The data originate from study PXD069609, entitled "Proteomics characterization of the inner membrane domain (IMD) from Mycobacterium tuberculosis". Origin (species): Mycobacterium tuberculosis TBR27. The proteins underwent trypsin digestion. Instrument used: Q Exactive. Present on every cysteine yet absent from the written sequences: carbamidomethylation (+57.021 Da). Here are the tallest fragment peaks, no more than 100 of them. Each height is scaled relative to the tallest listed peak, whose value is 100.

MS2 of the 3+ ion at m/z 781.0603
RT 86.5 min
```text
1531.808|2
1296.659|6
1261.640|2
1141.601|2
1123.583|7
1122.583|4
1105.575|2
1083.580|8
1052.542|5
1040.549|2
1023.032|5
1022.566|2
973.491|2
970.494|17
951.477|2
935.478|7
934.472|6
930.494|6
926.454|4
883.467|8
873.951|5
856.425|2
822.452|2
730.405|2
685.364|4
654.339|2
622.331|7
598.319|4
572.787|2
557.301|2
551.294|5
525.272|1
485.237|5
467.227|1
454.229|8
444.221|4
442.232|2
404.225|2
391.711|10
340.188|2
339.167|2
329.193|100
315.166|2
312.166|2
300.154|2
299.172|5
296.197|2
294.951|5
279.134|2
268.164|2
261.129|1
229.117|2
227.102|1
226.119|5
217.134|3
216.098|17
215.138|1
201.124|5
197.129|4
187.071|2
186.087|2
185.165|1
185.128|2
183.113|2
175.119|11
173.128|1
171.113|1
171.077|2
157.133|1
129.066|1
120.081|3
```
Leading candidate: TNVPELMIM(ox)PFTESLAFGATR
Confidence in the match: toss-up
Not ruled out: TNVPELM(ox)IMPFTESLAFGATR, toss-up
Species: Mycobacterium tuberculosis
Measured neutral mass: 2340.159 Da
Assignments, taking the likeliest candidate: 175.119: y1 +R; 404.225: y4 +GAT; 551.294: y5 +F; 622.331: y6 +A; 822.452: y8 +SL; 1052.542: y10 +TE; 1296.659: y12 +PF; 216.098: b2 +TN; 315.166: b3 +V; 329.193: y3-H2O; 129.066: int. GA; 157.133: int. LA-CO; 173.128: int. SL-CO; 183.113: int. SL-H2O; 185.128: int. LA; 197.129: int. VP; 201.124: int. SL; 227.102: int. PE; 261.129: int. IM(ox); 340.188: int. PEL; 120.081: imm. F